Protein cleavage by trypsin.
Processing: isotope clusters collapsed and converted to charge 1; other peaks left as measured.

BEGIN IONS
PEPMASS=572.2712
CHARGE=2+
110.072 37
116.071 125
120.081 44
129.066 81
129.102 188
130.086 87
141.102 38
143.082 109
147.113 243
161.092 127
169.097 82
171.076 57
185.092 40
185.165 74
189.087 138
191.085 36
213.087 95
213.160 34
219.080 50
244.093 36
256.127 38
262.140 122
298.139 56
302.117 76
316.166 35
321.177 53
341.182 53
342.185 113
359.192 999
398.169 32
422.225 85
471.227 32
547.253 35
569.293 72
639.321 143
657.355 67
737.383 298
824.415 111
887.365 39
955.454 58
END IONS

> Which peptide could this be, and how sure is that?
STMSPAFTSSK, probability 0.99

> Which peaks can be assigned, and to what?
120.08: F immonium | 129.10: y1-H2O+ | 130.09: y1-NH3+ | 147.11: y1+ | 161.09: a2+ | 171.08: b2-H2O+ | 189.09: b2+ | 256.13: internal SPA | 302.12: b3-H2O+ | 316.17: internal PAF | 321.18: y3+ | 422.23: y4+ | 569.29: y5+ | 737.38: y7+ | 824.42: y8+ | 955.45: y9+

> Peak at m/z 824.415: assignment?
Peak at m/z 824.415, assigned y8+: the last 8 residues (SPAFTSSK), charge 1+.

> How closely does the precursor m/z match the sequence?
m/z calculated: 572.2712. Resulting error: +0.1 ppm.